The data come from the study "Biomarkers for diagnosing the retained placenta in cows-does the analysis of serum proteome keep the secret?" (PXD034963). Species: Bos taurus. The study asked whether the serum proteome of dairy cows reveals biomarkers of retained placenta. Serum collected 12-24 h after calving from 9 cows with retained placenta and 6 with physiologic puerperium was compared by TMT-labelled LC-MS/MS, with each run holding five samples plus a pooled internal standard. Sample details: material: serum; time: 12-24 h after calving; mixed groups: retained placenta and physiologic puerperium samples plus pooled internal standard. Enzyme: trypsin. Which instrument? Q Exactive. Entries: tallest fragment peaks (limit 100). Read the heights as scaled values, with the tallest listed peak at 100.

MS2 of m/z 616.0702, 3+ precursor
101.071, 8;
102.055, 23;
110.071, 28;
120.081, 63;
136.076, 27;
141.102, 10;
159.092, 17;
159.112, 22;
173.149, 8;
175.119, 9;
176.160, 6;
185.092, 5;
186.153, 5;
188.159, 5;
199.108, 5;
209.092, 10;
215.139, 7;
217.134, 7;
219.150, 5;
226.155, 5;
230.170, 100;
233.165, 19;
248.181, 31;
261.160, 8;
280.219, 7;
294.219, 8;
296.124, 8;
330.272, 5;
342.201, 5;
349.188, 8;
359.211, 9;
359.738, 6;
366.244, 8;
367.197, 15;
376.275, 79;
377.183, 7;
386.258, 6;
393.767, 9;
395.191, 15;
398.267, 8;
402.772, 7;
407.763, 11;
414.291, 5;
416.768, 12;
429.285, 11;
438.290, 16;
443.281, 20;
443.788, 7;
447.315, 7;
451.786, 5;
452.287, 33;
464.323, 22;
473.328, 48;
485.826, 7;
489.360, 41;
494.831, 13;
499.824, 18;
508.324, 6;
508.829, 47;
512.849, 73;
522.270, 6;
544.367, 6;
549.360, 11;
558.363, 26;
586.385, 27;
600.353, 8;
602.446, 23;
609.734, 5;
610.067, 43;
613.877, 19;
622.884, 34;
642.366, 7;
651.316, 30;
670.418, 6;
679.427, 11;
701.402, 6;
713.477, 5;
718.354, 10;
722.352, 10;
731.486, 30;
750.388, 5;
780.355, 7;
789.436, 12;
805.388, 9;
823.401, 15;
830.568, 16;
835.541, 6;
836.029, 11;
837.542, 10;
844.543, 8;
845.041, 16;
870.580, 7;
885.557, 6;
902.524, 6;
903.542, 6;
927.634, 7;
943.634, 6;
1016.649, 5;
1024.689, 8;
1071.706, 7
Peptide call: [+229.1629]-LRK[+229.1629]C[+57.0215]VELLK[+229.1629]
Certainty: 99%
PTMs: a TMT 6/10/11-plex tag on the N-terminus, a TMT 6/10/11-plex tag on K3, carbamidomethylation on C4 and a TMT 6/10/11-plex tag on K9
Molecular formula: C75[13C]12H155N18[15N]3O19S
Mass error: +2.4 ppm
Explained intensity: 34%
Bond coverage: 5 of 8
Protein match: MGC143209 protein (OTULINL, A6QLS5)
Species: Bos taurus
Residues the ladder does not order: L1-C4
Matched peaks:
376.275: y1
489.360: y2
602.446: y3
731.486: y4
1016.649: b4
508.829: b4++
558.363: b5++
622.884: b6++
679.427: b7++
713.477: y4-H2O
499.824: b4-H2O++
549.360: b5-H2O++
613.877: b6-H2O++
670.418: b7-H2O++
610.067: parent-H2O+++
102.055: E immonium
230.170: tag ion